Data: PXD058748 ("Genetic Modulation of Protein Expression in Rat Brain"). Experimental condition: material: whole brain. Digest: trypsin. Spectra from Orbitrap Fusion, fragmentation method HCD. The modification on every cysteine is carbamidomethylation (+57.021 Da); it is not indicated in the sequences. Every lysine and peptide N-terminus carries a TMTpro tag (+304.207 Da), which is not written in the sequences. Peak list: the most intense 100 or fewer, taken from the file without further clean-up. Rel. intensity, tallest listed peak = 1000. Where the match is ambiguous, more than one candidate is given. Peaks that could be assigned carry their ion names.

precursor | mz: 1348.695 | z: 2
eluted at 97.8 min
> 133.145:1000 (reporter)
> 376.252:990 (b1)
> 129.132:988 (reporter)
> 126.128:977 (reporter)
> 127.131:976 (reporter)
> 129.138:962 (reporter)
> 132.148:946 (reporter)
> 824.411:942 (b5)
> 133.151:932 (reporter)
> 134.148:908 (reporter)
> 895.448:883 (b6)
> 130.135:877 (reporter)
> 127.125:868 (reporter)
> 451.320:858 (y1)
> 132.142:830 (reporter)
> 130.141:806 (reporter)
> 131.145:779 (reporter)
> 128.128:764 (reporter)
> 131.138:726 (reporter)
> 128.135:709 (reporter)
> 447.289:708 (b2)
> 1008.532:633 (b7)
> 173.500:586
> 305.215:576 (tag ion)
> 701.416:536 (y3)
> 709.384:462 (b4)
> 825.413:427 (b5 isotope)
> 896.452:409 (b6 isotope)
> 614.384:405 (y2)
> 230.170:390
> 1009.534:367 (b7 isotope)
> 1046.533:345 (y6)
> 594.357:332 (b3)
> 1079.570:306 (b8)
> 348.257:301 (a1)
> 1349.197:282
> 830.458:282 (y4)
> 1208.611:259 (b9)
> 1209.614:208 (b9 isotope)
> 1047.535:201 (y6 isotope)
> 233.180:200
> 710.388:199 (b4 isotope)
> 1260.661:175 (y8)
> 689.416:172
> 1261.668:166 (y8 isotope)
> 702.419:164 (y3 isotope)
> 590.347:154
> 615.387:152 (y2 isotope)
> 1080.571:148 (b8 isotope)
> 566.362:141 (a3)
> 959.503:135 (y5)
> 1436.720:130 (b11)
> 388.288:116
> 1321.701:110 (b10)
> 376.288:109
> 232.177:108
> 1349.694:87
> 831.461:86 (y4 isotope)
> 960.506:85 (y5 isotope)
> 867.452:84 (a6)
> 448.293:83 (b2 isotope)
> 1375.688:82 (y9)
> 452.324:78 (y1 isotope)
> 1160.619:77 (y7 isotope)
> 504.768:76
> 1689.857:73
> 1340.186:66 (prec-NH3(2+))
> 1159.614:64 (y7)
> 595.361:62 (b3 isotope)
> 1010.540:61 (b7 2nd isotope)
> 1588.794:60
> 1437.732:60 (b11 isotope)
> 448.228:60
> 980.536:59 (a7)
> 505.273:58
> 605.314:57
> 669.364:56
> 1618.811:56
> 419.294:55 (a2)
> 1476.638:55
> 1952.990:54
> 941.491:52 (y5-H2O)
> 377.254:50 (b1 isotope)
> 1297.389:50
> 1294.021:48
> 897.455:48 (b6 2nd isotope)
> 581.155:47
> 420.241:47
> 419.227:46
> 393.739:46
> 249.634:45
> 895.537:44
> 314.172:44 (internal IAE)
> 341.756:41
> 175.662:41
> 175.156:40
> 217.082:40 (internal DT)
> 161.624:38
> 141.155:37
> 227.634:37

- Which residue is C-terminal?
  K, that is, lysine.

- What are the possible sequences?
  * AAFDDAIAELDTLSEESYK (0.99)

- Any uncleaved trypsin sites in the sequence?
  No missed sites.

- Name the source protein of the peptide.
  14-3-3 protein epsilon (Ywhae, P62260), residues 197 to 215.